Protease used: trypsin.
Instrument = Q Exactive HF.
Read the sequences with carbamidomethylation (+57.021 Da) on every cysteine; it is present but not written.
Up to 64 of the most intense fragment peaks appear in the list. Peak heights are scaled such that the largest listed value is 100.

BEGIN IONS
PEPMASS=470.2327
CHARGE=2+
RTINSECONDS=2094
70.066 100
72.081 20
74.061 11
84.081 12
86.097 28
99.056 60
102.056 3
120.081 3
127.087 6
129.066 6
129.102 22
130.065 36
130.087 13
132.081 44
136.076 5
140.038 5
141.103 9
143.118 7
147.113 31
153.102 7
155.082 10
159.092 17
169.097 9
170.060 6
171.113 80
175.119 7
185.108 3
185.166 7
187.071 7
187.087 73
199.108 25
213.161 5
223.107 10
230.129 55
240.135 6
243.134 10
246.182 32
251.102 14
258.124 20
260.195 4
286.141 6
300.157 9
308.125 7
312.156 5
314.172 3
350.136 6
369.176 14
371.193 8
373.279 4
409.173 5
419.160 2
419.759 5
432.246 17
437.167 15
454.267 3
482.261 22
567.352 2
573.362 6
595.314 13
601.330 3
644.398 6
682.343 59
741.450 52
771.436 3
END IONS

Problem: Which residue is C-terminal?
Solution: K, that is, lysine.

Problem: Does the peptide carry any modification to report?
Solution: No, none to report.

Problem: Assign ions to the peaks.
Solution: immonium V = 72.081; immonium K-NH3 = 84.081; immonium E = 102.056; y_1-H2O = 129.102; y_1-NH3 = 130.087; immonium Y = 136.076; y_1 = 147.113; immonium W = 159.092; a_2 = 230.129; y_2 = 246.182; b_2 = 258.124; int(GEV) = 286.141; int(SYG) = 308.125; int(YGE) = 350.136; y_4 = 432.246; int(SYGE) = 437.167; y_5 = 595.314; y_6 = 682.343

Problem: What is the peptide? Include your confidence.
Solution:
  AWSYGEVK, near certain, 99%
Looks chimeric with: TPPAAELIK, 2+, precursor 470.28. Ions: b_2 = 199.108; y_2 = 260.195; y_3 = 373.279; y_5 = 573.362; y_6 = 644.398; y_7 = 741.450